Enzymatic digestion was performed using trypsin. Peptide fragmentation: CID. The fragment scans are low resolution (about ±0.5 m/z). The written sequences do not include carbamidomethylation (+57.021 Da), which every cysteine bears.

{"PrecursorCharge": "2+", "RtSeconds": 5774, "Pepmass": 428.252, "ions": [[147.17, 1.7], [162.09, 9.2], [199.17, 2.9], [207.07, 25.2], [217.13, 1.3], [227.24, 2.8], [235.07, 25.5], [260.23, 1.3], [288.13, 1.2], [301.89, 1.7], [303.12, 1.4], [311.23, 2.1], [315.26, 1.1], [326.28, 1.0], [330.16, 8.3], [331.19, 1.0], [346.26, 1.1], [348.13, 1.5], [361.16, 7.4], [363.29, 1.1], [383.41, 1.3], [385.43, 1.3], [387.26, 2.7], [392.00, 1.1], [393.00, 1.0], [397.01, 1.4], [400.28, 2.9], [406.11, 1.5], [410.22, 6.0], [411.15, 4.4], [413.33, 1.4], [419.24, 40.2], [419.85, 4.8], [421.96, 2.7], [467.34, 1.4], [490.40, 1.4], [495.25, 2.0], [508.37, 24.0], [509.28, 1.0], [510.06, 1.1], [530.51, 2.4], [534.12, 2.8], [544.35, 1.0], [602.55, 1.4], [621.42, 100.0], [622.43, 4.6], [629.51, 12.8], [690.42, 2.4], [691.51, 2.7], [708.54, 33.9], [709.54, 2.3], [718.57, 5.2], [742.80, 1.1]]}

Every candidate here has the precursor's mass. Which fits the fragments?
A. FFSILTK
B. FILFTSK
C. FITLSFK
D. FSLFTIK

It's D: FSLFTIK. b and y ions matched to peaks: 5 for A, 4 for B, 3 for C and 10 for D.

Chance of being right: 99%
Peak identities: 361.16 -> y3; 508.37 -> y4; 621.42 -> y5; 311.23 -> y5(2+); 708.54 -> y6; 235.07 -> b2; 690.42 -> y6-H2O; 330.16 -> b3-H2O; 207.07 -> a2; 419.24 -> precursor-H2O(2+); 509.28 -> y4 13C; 622.43 -> y5 13C